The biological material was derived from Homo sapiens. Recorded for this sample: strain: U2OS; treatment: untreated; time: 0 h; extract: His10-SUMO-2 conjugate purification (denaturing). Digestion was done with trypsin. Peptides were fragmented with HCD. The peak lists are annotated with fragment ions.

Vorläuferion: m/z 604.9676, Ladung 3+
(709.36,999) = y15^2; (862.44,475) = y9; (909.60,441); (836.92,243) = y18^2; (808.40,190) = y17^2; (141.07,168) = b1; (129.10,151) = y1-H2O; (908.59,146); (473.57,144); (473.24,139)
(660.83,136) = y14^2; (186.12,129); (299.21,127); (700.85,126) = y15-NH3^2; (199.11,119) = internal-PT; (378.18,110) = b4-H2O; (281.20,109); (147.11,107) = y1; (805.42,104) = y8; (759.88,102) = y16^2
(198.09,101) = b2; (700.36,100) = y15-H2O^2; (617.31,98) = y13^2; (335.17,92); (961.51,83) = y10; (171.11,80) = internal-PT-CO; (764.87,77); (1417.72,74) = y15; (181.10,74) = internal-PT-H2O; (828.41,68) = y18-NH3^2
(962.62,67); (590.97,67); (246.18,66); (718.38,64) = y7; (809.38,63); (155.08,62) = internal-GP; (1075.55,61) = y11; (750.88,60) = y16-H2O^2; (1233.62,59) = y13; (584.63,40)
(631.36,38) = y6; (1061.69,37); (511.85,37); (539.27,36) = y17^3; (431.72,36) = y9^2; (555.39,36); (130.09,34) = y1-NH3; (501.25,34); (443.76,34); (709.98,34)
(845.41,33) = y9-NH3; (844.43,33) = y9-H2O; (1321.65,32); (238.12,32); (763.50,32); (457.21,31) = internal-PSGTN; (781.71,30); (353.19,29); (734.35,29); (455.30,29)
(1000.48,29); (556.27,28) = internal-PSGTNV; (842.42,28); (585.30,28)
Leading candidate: [Carbamyl]-PGPTPSGTNVGSSGRSPSK [firm, 99%]
Modified residues: carbamylation on the N-terminus; Calculated mass: 1811.8762 Da; Explained intensity: 66%; Cleavages seen: 13 of 18; From protein: Protein transport protein Sec61 subunit beta (SEC61B, P60468); Measured neutral mass: 1811.881 Da